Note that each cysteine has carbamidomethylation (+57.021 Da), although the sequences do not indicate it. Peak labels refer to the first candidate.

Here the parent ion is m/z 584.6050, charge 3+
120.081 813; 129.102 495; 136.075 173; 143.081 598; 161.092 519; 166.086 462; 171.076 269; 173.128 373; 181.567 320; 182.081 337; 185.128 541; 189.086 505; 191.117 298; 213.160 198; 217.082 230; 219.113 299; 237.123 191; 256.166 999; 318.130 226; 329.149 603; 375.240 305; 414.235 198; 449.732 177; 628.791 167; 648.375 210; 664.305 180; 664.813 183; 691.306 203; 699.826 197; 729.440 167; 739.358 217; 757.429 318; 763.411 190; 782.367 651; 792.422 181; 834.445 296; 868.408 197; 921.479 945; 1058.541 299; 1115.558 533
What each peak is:
- y1+, 166.086
- y2+, 237.123
- y6+, 648.375
- y7+, 763.411
- y8+, 834.445
- y9+, 921.479
- y10+, 1058.541
- y11+, 1115.558
- y15++, 782.367
- b2+, 189.086
- y2-H2O+, 219.113
- b2-H2O+, 171.076
- a2+, 161.092
- int. AA, 143.081
- int. LA, 185.128
- int. SE, 217.082
- int. LAA, 256.166
- int. TSE, 318.130
- imm(F), 120.081
Peptide matches:
* STSETMGHSADRLAAAF | 0.99
PTMs: none
Monoisotopic mass: 1750.7944 Da
Intensity explained: 62%
Stretches of unproven order: S1-T2, S3-M6, R12-A15

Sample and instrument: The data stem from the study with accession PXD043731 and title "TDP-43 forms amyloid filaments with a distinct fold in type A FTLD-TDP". Sample species: Homo sapiens. The sample was digested using chymotrypsin. Fragmentation: HCD; instrument: Orbitrap Eclipse.